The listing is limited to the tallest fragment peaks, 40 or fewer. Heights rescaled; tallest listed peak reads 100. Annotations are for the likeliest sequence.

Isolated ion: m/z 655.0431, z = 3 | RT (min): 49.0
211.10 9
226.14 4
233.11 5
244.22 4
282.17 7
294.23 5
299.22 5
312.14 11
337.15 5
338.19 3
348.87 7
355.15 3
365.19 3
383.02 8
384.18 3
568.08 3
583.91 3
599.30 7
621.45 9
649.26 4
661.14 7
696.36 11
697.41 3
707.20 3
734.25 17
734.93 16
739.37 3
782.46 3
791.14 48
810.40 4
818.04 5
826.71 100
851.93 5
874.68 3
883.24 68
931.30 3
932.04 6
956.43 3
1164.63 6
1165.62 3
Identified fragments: 312.14 (b3); 355.15 (a4); 365.19 (b4-H2O); 383.02 (b4); 599.30 (y5); 621.45 (y16^3+); 696.36 (y6); 697.41 (y6 13C); 734.25 (y12^2+); 791.14 (y13^2+); 810.40 (y7); 826.71 (y14^2+); 883.24 (y15^2+); 1164.63 (y10); 1165.62 (y10 13C)
Putative peptide: TPLALFRPQENPPTLLR [99%]
Elemental formula: C90H147N25O24
Calculated monoisotopic mass: 1962.1051 Da
Matched intensity: 71%
Cleavages seen: 9 of 16
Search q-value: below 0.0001
From protein: 5-oxoprolinase subunit B (pxpB, P60495)
Residues: 201-217
Protein's organism: Bacillus subtilis
Stretches of unproven order: F6-R7, P8-E10, P13-R17

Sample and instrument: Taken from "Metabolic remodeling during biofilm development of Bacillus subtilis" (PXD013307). The sample originates from Bacillus subtilis subsp. subtilis NCIB 3610 = ATCC 6051 = DSM 10. Conditions of this sample: strain: NCIB 3610; material: pellicle biofilm cells; time: 28 h. The protease used was trypsin. Fragmentation was done with HCD. Fragment m/z values are accurate only to about 0.5.